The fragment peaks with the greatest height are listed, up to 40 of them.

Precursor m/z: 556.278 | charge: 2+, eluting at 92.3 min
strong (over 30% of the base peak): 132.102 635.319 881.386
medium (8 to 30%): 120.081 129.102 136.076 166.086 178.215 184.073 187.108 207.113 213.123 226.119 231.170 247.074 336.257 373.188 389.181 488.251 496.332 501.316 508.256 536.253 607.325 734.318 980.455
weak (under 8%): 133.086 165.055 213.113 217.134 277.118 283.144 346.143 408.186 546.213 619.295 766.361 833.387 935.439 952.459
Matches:
* FPQYVMDVL 98%
Modified residues: none
Theoretical neutral mass: 1110.5420 Da
Share of listed intensity explained: 71%
Bonds covered: 6 of 8
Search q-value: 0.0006
Protein: Probable ATP-dependent RNA helicase DDX17 (DDX17, Q92841)
Location: 178-186
Precursor neutral mass: 1110.541 Da
Peak labels:
mz,ion
120.08,imm. F
132.10,y1
136.08,imm. Y
217.13,a2
226.12,internal-PQ
231.17,y2
247.07,internal-MD
346.14,internal-VMD
373.19,b3
389.18,internal-PQY
488.25,internal-PQYV
508.26,a4
536.25,b4
607.33,a5
619.30,internal-PQYVM
635.32,b5
734.32,internal-PQYVMD
766.36,b6
881.39,b7
952.46,a8
980.46,b8

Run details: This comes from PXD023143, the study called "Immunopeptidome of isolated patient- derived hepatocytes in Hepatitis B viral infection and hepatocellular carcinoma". The sample under study is from Homo sapiens. Recorded for this sample: extract: HLA-I bound peptides (immunoprecipitation). Measurement was carried out with no protease digestion. Instrument = Orbitrap Fusion Lumos; fragmentation = HCD.